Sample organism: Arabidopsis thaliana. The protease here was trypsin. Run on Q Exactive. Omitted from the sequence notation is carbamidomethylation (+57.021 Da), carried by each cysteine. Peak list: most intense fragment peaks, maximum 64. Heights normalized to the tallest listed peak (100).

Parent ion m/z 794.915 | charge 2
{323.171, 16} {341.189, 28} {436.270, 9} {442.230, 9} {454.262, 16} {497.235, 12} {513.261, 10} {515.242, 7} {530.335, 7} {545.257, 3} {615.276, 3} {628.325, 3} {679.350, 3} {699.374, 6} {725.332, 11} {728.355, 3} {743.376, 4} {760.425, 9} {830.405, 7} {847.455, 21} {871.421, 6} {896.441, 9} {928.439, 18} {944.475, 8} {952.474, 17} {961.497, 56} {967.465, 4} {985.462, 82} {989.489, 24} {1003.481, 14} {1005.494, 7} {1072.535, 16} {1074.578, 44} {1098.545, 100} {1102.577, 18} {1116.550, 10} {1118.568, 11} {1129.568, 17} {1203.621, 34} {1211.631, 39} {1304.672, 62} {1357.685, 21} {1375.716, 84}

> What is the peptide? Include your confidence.
NVATEINSTEQVVGK, 0.99

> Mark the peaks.
y5 530.335
y7 760.425
y8 847.455
y9 961.497
y10 1074.578
y11 1203.621
y12 1304.672
y13 1375.716
b5 515.242
b6 628.325
y9-NH3 944.475
y13-H2O 1357.685
y13-H2O++ 679.350
b5-H2O 497.235

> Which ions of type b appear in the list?
b5 and b6.

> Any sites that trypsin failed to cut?
None were missed.